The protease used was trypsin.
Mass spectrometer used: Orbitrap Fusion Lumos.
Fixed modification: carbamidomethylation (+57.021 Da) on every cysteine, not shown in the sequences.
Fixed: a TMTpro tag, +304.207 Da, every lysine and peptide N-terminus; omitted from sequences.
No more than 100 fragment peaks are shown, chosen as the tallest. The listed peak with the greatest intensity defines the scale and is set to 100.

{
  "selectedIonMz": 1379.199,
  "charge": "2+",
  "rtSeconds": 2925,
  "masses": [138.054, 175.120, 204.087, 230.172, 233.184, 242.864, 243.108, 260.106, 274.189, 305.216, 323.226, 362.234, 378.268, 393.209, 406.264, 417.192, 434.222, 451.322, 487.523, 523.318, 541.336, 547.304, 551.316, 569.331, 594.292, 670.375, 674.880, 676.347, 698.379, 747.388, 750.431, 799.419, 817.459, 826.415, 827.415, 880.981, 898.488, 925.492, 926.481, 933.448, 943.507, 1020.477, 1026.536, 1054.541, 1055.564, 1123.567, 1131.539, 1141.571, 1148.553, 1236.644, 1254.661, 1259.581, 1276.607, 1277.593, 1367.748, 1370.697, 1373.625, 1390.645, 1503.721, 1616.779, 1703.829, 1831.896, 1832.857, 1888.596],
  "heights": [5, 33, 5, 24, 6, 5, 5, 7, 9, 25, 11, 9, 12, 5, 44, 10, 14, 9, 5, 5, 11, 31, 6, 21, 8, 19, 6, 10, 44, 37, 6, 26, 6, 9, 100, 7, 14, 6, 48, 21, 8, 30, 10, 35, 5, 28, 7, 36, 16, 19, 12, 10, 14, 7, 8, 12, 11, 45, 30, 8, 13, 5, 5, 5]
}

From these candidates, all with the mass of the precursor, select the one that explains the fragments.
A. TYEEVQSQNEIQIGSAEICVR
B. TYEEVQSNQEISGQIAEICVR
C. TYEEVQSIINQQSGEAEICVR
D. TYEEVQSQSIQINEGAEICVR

Candidate C. The counts of b and y ions that match are 16 for A, 16 for B, 23 for C and 17 for D.

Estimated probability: 99%
Fragment ions:
827.415,b(4)
926.481,b(5)
1390.645,y(12)
698.379,b(3)
406.264,b(1)
747.388,y(6)
1141.571,b(7)
1054.541,b(6)
175.120,y(1)
547.304,y(4)
1503.721,y(13)
1020.477,y(9)
1123.567,b(7)-H2O
799.419,a(4)
305.216,whole tag
569.331,b(2)
933.448,y(8)
1236.644,b(8)-H2O
670.375,a(3)
1148.553,y(10)
434.222,y(3)
1276.607,y(11)
898.488,a(5)
1703.829,y(15)
1254.661,b(8)
378.268,a(1)
1370.697,precursor-NH3++
1373.625,y(12)-NH3
541.336,a(2)
417.192,y(3)-NH3
676.347,y(5)
1259.581,y(11)-NH3
274.189,y(2)
1367.748,b(9)
260.106,internal CV
551.316,b(2)-H2O
1831.896,y(16)
243.108,internal NQ